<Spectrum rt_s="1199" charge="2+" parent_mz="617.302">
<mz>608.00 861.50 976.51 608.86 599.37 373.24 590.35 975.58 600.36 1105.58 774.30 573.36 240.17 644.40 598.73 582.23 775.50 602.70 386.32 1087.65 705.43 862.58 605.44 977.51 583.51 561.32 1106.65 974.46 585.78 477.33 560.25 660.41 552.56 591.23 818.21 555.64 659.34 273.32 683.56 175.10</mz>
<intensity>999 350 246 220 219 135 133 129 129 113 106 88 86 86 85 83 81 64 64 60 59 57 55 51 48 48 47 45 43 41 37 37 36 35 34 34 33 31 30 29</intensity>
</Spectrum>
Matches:
#1 KEN[Deamidated]GVDLSQDK (confident)
Modifications: deamidation on N3
Calculated mass: 1232.5885 Da
Share of listed intensity explained: 59%
Source protein: Chaperone protein DnaK (dnaK, A6QHC3)
Protein's organism: Staphylococcus aureus
Measured neutral mass: 1232.589 Da
Marked peaks: {"parent-H2O++": 608.00, "y8": 861.50, "y9": 976.51, "b3": 373.24, "y5": 590.35, "y10": 1105.58, "y5-NH3": 573.36, "b2-H2O": 240.17, "b6": 644.40, "y6": 705.43, "y8 M+1": 862.58, "y9 M+1": 977.51, "y10 M+1": 1106.65, "y4": 477.33, "y5 M+1": 591.23}

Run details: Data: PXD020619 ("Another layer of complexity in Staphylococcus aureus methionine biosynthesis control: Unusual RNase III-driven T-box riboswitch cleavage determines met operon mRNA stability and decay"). Source species: Staphylococcus aureus subsp. aureus str. Newman. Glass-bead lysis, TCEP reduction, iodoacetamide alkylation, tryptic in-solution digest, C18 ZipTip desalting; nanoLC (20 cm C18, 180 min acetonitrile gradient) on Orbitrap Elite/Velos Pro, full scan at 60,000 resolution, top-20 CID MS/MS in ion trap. Conditions of this sample: strain: Newman; material: cells; medium: chemically defined medium without methionine; treatment: methionine addition after methionine deprivation; dose: 10 mM methionine; time: 240 min after methionine addition; method: Orbitrap Elite, label-free. The sample was digested using trypsin. Precursors were fragmented using CID. The fragment scans are low resolution (about ±0.5 m/z).